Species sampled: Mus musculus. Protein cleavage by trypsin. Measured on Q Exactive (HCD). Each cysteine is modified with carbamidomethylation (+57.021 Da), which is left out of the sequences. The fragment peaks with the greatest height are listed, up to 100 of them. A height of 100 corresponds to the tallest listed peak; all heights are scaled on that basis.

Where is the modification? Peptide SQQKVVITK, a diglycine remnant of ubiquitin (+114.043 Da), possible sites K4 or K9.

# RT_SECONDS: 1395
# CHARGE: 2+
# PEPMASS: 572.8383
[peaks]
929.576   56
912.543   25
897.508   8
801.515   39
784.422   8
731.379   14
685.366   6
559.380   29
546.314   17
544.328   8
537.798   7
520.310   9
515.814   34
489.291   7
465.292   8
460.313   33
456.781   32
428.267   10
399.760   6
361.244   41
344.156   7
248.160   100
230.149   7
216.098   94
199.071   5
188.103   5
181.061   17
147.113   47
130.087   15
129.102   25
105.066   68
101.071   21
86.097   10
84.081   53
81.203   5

y1 at 147.113, y2 at 248.160 and y3 at 361.244 can be matched with the modification on K4, but not with it on K9. K4 carries the modification: SQQK[+114.0429]VVITK.

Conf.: 0.99
Peak labels:
- imm. K-17, 84.081
- imm. L/I, 86.097
- imm. Q, 101.071
- y1-18, 129.102
- y1-17, 130.087
- y1, 147.113
- a2, 188.103
- b2-17, 199.071
- b2, 216.098
- y2-18, 230.149
- y2, 248.160
- b3, 344.156
- y3, 361.244
- y7-17^2+, 456.781
- y4, 460.313
- y7^2+, 465.292
- y5, 559.380
- b5, 685.366
- y6, 801.515
- b7, 897.508
- y7-17, 912.543
- y7, 929.576